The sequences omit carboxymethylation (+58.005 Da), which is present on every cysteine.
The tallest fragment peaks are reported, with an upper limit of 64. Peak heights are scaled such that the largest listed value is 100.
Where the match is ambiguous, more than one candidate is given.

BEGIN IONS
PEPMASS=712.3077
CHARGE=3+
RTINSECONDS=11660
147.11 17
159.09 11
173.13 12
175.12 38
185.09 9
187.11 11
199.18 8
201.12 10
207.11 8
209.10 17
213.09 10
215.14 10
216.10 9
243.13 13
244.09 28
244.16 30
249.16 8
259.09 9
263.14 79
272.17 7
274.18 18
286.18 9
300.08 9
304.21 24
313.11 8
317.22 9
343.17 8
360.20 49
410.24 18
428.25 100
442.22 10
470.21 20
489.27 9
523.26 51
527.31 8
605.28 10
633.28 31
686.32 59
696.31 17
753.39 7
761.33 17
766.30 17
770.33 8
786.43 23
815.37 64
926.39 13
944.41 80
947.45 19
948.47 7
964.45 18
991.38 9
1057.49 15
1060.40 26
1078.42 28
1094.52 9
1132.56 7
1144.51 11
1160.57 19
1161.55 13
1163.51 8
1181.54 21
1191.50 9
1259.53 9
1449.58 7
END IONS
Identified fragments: 173.13 int(SL-CO), 175.12 y1, 201.12 int(SL), 209.10 b2, 215.14 int(LE-CO), 216.10 int(QD-CO), 243.13 int(LE), 244.09 int(QD), 259.09 int(EE), 343.17 y3-NH3, 360.20 y3, 470.21 b5, 523.26 y4, 605.28 a6, 633.28 b6, 686.32 y5, 761.33 b7, 815.37 y6, 926.39 y7-H2O, 944.41 y7, 991.38 b9, 1057.49 y8, 1060.40 b10-H2O, 1078.42 b10, 1144.51 y9, 1163.51 a11, 1191.50 b11, 1259.53 y10, 1449.58 b13
Best hit: AHGGFYQDDSLEEYYGQR - very strong, 99%
Modifications: none
Theoretical neutral mass: 2133.9028 Da
Error: -0.7 ppm
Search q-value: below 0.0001
Taxon: Callithrix jacchus
Precursor neutral mass: 2133.901 Da
Order not fixed by the main ion series: A1-H2, G3-F5, G16-Q17

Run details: The study's record names Callithrix jacchus and Mus musculus. Experimental condition: health: normal; time: adult; extract: postsynaptic density fraction. Enzyme: trypsin. The spectra come from Q Exactive HF-X, and fragmentation was by HCD.